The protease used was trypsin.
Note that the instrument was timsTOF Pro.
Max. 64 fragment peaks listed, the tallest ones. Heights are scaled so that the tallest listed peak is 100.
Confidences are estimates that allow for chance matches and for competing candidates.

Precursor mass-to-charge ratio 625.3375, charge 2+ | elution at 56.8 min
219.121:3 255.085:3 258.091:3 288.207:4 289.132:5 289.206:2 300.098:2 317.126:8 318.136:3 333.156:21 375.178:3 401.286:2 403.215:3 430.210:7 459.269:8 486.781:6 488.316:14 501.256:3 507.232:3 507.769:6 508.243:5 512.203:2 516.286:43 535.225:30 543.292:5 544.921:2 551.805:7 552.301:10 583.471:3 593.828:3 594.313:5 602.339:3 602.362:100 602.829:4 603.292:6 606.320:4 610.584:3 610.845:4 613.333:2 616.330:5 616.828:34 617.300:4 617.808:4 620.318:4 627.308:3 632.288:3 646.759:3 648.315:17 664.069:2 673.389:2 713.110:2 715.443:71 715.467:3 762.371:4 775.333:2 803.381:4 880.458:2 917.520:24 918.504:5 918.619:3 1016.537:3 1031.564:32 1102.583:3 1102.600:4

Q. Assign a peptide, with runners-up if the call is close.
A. {"FANW[Oxidation]INSIIR": "90%"}

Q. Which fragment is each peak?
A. y5 at 602.362; y6 at 715.443; y8++ at 516.286; precursor-NH3++ at 616.828; y8 at 1031.564; b4 at 535.225; y7 at 917.520; b3 at 333.156; b5 at 648.315; y4 at 488.316; internal NW[Oxidation] at 317.126; y7++ at 459.269; y9++ at 551.805; internal NW[Oxidation]I at 430.210; y8-NH3++ at 507.769; y9-NH3++ at 543.292; precursor-H2O++ at 616.330; internal NW[Oxidation]-CO at 289.132; y2 at 288.207; y9 at 1102.600; a5 at 620.318; a4 at 507.232; y3 at 401.286